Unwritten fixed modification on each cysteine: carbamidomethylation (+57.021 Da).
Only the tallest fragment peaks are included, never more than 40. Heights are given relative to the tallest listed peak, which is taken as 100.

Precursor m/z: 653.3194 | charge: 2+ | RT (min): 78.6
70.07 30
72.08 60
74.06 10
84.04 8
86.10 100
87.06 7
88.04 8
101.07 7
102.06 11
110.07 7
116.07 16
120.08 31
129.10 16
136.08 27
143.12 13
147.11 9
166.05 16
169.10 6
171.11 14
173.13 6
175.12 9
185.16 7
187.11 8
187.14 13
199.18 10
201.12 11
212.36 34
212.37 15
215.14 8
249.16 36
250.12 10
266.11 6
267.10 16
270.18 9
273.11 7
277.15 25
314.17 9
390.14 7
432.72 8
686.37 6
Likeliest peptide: LYVTYFEGDAK
Confidence: uncertain, 60%
Other possibilities: something unlisted - uncertain, 40%
Peak assignments: 72.08 = immonium V | 74.06 = immonium T | 84.04 = immonium E-18 | 86.10 = immonium L/I | 88.04 = immonium D | 102.06 = immonium E | 120.08 = immonium F | 129.10 = y1-18 | 136.08 = immonium Y | 147.11 = y1 | 201.12 = y2-17 | 249.16 = a2 | 277.15 = b2

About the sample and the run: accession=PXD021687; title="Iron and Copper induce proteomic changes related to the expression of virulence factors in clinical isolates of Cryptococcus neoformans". Sampled organism(s): Cryptococcus neoformans VNI. Sample conditions: strain: clinical isolate 2807 (VNI); material: cytoplasmic protein extract of yeast cells; medium: minimal medium. Digestion of the proteins employed trypsin. Instrument used: Q Exactive HF.